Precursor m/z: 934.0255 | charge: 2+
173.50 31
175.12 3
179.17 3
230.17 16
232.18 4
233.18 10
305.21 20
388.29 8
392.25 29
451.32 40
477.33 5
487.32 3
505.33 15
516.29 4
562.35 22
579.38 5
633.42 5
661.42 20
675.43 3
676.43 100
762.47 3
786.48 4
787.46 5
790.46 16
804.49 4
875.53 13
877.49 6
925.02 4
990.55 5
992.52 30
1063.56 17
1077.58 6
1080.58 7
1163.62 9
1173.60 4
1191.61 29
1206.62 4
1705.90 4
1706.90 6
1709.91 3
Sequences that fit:
1) [+304.2071]-SLGVESDAQPQK[+304.2071] (confidence 99%)
Modified residues: a TMTpro tag on the N-terminus and a TMTpro tag on K12; Precursor error: +1.1 ppm; Intensity explained: 80%; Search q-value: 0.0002; Source protein: Stonin-1 (Ston1, F1MAC6); Species: Rattus norvegicus; Precursor neutral mass: 1866.036 Da
Peak annotations: whole tag at 305.21, b_1 at 392.25, y_1 at 451.32, a_2 at 477.33, b_2-H2O at 487.32, b_2 at 505.33, b_3 at 562.35, y_2 at 579.38, a_4 at 633.42, b_4 at 661.42, y_3 at 676.43, a_5 at 762.47, y_4-H2O at 786.48, y_4-NH3 at 787.46, b_5 at 790.46, y_4 at 804.49, y_5 at 875.53, b_6 at 877.49, precursor-H2O++ at 925.02, y_6 at 990.55, b_7 at 992.52, b_8 at 1063.56, y_7 at 1077.58, a_9 at 1163.62, b_9-H2O at 1173.60, b_9 at 1191.61, y_8 at 1206.62

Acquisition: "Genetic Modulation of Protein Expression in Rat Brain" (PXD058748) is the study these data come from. The sample analysed here came from Rattus norvegicus. Conditions of this sample: material: whole brain. Protease: trypsin. Which instrument and fragmentation? Orbitrap Fusion and HCD.